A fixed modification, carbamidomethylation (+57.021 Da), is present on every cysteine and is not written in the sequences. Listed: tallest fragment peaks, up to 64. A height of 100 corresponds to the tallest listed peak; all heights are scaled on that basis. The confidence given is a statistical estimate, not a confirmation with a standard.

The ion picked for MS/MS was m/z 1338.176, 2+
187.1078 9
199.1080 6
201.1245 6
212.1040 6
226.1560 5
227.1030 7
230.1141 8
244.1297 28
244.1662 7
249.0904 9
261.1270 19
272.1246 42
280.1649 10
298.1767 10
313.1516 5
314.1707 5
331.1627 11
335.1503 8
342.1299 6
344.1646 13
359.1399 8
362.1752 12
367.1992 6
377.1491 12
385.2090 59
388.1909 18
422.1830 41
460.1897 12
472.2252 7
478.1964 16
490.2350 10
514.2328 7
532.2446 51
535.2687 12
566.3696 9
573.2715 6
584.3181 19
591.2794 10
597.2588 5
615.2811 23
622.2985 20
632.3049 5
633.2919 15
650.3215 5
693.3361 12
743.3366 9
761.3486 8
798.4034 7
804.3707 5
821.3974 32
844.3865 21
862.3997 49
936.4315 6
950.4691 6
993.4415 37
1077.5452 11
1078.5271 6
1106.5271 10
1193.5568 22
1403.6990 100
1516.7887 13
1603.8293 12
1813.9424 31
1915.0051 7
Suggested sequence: SDVLMTQTPLSLPVSLGDQASISCR
Est. probability: 0.90
Competing matches: nothing close
Cleavages seen: 10 of 24
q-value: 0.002
Precursor neutral mass: 2674.337 Da
Residues whose order the peaks leave open: S1-V14, C24-R25
Peak identities:
* 422.1830 = y3
* 993.4415 = y9
* 821.3974 = y7
* 1193.5568 = y11
* 622.2985 = y5
* 535.2687 = y4
* 693.3361 = y6
* 331.1627 = internal TQT
* 280.1649 = internal PLS-H2O
* 298.1767 = internal PLS
* 1106.5271 = y10
* 335.1503 = y2
* 936.4315 = y8
* 313.1516 = internal TQT-H2O
* 804.3707 = y7-NH3

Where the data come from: The digestion used trypsin. These are HCD spectra acquired on Q Exactive HF.